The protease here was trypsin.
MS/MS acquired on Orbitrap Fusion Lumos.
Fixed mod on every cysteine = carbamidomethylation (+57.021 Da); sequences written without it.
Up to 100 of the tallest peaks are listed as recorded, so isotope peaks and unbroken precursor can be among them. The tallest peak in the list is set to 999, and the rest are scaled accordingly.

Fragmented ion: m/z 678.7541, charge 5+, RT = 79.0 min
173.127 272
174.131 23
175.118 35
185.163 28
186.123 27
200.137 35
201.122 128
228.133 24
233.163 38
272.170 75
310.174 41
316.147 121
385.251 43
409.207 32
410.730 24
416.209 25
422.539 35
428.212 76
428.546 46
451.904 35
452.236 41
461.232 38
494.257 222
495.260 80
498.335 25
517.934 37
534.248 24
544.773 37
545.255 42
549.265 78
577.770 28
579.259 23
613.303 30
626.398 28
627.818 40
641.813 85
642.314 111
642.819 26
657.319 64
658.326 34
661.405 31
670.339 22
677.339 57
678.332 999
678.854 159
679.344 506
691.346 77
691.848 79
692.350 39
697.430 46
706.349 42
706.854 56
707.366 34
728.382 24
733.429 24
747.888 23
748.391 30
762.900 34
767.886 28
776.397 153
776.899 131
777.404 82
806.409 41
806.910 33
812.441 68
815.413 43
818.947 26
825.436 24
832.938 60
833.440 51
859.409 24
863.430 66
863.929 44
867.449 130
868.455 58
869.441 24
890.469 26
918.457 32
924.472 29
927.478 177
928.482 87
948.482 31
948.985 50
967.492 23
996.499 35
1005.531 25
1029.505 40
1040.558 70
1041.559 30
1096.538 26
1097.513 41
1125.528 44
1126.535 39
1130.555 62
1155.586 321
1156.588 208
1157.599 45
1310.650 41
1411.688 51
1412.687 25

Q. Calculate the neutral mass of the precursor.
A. Take the m/z, subtract 1.00728, multiply what remains by 5, and you get 3388.734 Da.

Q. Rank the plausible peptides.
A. {"KFEEPRPGFHGVLGINSITGKEEPLYPSYK": "confident"}

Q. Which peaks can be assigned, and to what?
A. y2 310.174, b10(3+) 409.207, internal-NSIT 416.209, b11(3+) 428.212, b11(3+)+i 428.546, b12(3+) 461.232, y4 494.257, y4+i 495.260, b14(3+) 517.934, b4 534.248, b9(2+) 544.773, b10(2+) 613.303, b11(2+) 641.813, b11(2+)+i 642.314, b11(2+)+2i 642.819, y5 657.319, y5+i 658.326, y18(3+) 670.339, b12(2+) 691.346, b12(2+)+i 691.848, b12(2+)+2i 692.350, y12(2+) 706.349, y12(2+)+i 706.854, b13(2+) 747.888, b13(2+)+i 748.391, y13(2+) 762.900, b14-NH3(2+) 767.886, b14(2+) 776.397, b14(2+)+i 776.899, b14(2+)+2i 777.404, y14(2+) 806.409, y14(2+)+i 806.910, b15(2+) 832.938, b15(2+)+i 833.440, y15(2+) 863.430, y15(2+)+i 863.929, y7 867.449, y7+i 868.455, b17-H2O(2+) 924.472, y17(2+) 948.482, y17(2+)+i 948.985, y8 996.499, b19(2+) 1040.558, y9 1125.528, y9+i 1126.535, y11 1310.650, y12 1411.688, y12+i 1412.687

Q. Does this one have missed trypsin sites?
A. 2, after K1 and K21.

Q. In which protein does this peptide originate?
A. Anoctamin-10 (ANO10, Q9NW15), residues 280 to 309.

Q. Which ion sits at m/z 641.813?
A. At m/z 641.813: b11(2+), corresponding to the first 11 residues (KFEEPRPGFHG), charge 2+.